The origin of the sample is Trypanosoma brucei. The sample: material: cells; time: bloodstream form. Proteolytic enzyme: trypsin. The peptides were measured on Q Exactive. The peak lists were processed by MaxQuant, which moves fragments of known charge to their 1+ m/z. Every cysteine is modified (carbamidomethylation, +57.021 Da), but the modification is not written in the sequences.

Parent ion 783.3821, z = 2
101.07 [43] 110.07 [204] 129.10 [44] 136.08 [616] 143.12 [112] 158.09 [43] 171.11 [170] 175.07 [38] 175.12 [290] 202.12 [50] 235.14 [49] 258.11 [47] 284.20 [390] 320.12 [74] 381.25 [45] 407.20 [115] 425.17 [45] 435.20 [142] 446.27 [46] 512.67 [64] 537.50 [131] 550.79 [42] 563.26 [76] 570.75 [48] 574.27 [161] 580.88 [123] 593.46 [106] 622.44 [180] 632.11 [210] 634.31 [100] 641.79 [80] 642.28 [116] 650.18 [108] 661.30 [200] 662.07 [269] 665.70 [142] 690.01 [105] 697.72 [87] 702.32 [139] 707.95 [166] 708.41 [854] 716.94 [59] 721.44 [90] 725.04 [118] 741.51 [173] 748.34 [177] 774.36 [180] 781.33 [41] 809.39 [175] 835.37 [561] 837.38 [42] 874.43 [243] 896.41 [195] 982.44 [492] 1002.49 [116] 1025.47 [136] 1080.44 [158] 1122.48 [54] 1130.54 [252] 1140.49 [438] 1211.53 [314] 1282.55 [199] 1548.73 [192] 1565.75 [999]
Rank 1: GLLAADESTGSCSK(me)R [0.85]
Elemental formula: C62H108N20O25S
Monoisotopic mass: 1564.7515 Da
Matched intensity: 29%
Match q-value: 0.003
Taxon: Trypanosoma brucei
Annotated peaks:
101.07 [43] [n/a] 110.07 [204] [n/a] 129.10 [44] [n/a] 136.08 [616] [n/a] 143.12 [112] [a2] 158.09 [43] [y1-NH3] 171.11 [170] [b2] 175.07 [38] [n/a] 175.12 [290] [y1] 202.12 [50] [n/a] 235.14 [49] [n/a] 258.11 [47] [internal-AAD] 284.20 [390] [b3] 320.12 [74] [n/a] 381.25 [45] [n/a] 407.20 [115] [n/a] 425.17 [45] [n/a] 435.20 [142] [n/a] 446.27 [46] [n/a] 512.67 [64] [n/a] 537.50 [131] [n/a] 550.79 [42] [n/a] 563.26 [76] [n/a] 570.75 [48] [y10++] 574.27 [161] [n/a] 580.88 [123] [n/a] 593.46 [106] [n/a] 622.44 [180] [n/a] 632.11 [210] [n/a] 634.31 [100] [n/a] 641.79 [80] [y12++] 642.28 [116] [n/a] 650.18 [108] [n/a] 661.30 [200] [n/a] 662.07 [269] [n/a] 665.70 [142] [n/a] 690.01 [105] [n/a] 697.72 [87] [n/a] 702.32 [139] [n/a] 707.95 [166] [n/a] 708.41 [854] [n/a] 716.94 [59] [n/a] 721.44 [90] [n/a] 725.04 [118] [n/a] 741.51 [173] [n/a] 748.34 [177] [n/a] 774.36 [180] [n/a] 781.33 [41] [n/a] 809.39 [175] [y7] 835.37 [561] [n/a] 837.38 [42] [n/a] 874.43 [243] [n/a] 896.41 [195] [n/a] 982.44 [492] [n/a] 1002.49 [116] [n/a] 1025.47 [136] [y9] 1080.44 [158] [n/a] 1122.48 [54] [y10-H2O] 1130.54 [252] [n/a] 1140.49 [438] [y10] 1211.53 [314] [y11] 1282.55 [199] [n/a] 1548.73 [192] [n/a] 1565.75 [999] [p]